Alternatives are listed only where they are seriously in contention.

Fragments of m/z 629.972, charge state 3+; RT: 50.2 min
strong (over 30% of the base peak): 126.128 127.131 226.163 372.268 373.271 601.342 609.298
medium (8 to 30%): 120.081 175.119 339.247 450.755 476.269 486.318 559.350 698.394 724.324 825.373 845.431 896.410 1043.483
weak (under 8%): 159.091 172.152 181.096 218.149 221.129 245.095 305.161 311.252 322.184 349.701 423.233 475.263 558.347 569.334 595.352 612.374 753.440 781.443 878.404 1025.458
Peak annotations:
| m/z | ion |
|---|---|
| 175.119 | y1 |
| 322.184 | y2 |
| 423.233 | y3 |
| 609.298 | y5 |
| 724.324 | y6 |
| 825.373 | y7 |
| 896.410 | y8 |
| 1043.483 | y9 |
| 601.342 | b5 |
| 698.394 | b6 |
| 349.701 | b6 2+ |
| 845.431 | b7 |
| 305.161 | y2-NH3 |
| 878.404 | y8-H2O |
| 1025.458 | y9-H2O |
| 120.081 | imm. F |
Top candidate: PKLFDPM[+15.9949]FATDGETFR, 0.99
PTMs: oxidation on M7
Matched intensity: 38%
Bonds covered: 10 of 15
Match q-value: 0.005
Organism: Actinosynnema pretiosum
Observed mass: 1886.894 Da

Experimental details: The sample was prepared from Actinosynnema pretiosum. Conditions of this sample: strain: ATCC 31280; material: mycelium cell lysate; genotype: wild type; extract: photoaffinity probe pull-down, streptavidin enrichment; tmt mix: dead-YNE control probe (126) and QG-YNE AP-3 probe (127). Proteins were cut into peptides with trypsin. Fragmentation was carried out by HCD, with Orbitrap Fusion Lumos as the instrument.